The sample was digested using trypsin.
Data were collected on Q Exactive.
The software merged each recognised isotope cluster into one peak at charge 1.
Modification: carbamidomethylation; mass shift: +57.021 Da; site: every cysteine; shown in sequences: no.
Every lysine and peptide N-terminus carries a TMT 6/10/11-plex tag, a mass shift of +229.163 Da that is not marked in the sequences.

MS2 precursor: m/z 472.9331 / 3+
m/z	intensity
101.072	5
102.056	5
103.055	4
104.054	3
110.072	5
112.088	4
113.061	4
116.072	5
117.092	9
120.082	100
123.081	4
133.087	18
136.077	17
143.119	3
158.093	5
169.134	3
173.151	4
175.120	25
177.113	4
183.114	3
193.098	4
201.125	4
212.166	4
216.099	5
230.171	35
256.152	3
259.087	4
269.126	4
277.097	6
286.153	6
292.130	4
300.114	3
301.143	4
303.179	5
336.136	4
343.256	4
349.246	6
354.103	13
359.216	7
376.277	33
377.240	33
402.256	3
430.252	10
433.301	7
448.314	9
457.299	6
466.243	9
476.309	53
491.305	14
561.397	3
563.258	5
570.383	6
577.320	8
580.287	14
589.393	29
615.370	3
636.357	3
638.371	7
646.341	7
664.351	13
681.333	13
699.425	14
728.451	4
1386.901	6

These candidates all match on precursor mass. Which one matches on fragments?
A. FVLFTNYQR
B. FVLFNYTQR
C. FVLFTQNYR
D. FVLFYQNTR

Answer: A
Totals of matched b and y ions: 8 for A, 6 for B, 6 for C and 5 for D.

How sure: secure, 99%
Peak identities: immonium Q (101.072); immonium R-NH3 (112.088); immonium F (120.082); immonium Y (136.077); y1-NH3 (158.093); y1 (175.120); TN internal (216.099); cleaved tag (230.171); y2-NH3 (286.153); YQ internal (292.130); y2 (303.179); a1 (349.246); b1 (377.240); a2 (448.314); y3 (466.243); b2 (476.309); a3 (561.397); y4-NH3 (563.258); y4 (580.287); b3 (589.393); y5 (681.333)